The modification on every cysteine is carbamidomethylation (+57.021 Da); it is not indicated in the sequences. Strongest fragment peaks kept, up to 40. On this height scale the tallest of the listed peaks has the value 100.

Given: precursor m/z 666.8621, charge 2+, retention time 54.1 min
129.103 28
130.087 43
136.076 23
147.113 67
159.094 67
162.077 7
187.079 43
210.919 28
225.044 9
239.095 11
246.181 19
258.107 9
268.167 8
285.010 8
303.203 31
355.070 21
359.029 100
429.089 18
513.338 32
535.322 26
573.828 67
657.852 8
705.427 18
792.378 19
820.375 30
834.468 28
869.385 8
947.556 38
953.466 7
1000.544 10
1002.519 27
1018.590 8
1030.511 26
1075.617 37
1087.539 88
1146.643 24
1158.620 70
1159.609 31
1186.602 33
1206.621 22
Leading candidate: GEAGALEGIPLGVK and a sodium ion in place of a proton (+21.982 Da), position not fixed by the fragments (probable, 90%)
Species: Brucella abortus; Observed mass: 1331.710 Da
Peak identities: y1 +K 147.113, y2 +V 246.181, y3 +G 303.203, y5 +PL 513.338, y8 +E[Cation:Na]GI 834.468, y9 +L 947.556, y10 +A 1018.590, y11 +G 1075.617, y12 +A 1146.643, y12++ 573.828, b3 +GEA 258.107, b9 820.375, b11 +PL 1030.511, b12 +G 1087.539, b13 +V 1186.602, y1-H2O 129.103, y1-NH3 130.087, a11 1002.519, p-H2O++ 657.852, internal GIP 268.167

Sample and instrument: Sample: Brucella abortus. Sample details: strain: 104-M; material: cells. Digested with trypsin. Note that the instrument was Q Exactive.